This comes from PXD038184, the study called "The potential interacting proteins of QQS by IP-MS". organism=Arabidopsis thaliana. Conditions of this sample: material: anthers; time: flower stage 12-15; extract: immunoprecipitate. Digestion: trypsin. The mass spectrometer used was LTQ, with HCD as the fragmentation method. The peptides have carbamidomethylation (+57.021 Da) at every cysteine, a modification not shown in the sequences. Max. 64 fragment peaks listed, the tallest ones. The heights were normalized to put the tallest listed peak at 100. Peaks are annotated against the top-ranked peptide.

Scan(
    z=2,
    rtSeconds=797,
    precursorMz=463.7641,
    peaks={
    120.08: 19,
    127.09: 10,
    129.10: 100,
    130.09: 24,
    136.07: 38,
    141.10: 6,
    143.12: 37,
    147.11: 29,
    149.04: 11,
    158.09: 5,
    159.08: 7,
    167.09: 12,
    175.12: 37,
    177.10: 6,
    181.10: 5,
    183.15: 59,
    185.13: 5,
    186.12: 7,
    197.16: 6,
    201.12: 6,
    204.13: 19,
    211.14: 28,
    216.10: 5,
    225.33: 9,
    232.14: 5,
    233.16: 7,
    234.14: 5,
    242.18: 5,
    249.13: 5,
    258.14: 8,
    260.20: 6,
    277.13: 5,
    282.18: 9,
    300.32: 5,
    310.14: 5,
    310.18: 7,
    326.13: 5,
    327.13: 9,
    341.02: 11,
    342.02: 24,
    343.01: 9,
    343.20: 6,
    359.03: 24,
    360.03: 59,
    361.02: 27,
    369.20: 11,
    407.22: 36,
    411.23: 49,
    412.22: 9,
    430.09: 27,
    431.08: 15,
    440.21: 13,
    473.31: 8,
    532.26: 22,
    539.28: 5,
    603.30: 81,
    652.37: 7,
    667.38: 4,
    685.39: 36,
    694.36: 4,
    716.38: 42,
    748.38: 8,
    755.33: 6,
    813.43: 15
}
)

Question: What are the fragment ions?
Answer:
  175.12 y1+ +R
  232.14 y2+ +G
  369.20 y3+ +H
  532.26 y4+ +Y
  603.30 y5+ +A
  716.38 y6+ +I
  813.43 y7+ +P
  407.22 y7++
  211.14 b2+ +LP
  158.09 y1-NH3+
  183.15 a2+
  282.18 int(PIA)
  136.07 imm(Y)

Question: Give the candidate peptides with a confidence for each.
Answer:
* LPIAYHGR - very high

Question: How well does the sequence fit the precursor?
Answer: +0.3 ppm, based on a calculated m/z of 463.7640.